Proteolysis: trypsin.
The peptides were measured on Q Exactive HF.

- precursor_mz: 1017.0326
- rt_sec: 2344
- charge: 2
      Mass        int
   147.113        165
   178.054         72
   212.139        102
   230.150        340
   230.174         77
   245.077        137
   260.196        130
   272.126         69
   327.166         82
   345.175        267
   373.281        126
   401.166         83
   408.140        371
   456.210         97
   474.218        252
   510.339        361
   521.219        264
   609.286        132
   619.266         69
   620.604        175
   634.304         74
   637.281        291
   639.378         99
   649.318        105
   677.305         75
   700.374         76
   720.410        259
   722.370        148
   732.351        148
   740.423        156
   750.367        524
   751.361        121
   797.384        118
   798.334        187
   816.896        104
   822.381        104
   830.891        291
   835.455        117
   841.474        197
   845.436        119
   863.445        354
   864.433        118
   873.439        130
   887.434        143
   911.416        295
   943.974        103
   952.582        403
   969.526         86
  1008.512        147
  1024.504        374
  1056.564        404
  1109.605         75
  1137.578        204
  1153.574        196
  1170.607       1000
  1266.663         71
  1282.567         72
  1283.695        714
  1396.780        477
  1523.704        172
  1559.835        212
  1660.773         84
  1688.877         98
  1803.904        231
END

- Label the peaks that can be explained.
  147.113 [y_1], 212.139 [b_2-18], 230.150 [b_2], 245.077 [int DE], 260.196 [y_2], 327.166 [b_3-18], 345.175 [b_3], 373.281 [y_3], 408.140 [int DEY], 456.210 [b_4-18], 474.218 [b_4], 510.339 [y_4], 521.219 [int DEYL], 609.286 [a_5], 619.266 [b_5-18], 637.281 [b_5], 639.378 [y_5], 722.370 [a_6], 732.351 [b_6-18], 740.423 [y_6], 750.367 [b_6], 822.381 [b_14-17^2], 830.891 [b_14^2], 835.455 [a_7], 841.474 [y_7], 845.436 [b_7-18], 863.445 [b_7], 887.434 [b_15^2], 943.974 [b_16^2], 969.526 [y_8], 1008.512 [prec-17^2], 1056.564 [y_9], 1153.574 [y_10-17], 1170.607 [y_10], 1266.663 [y_11-17], 1283.695 [y_11], 1396.780 [y_12], 1523.704 [b_13], 1559.835 [y_13], 1660.773 [b_14], 1688.877 [y_14], 1803.904 [y_15]

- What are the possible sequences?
  TKDEYLINSQTTEHIIK (near certain, 99%)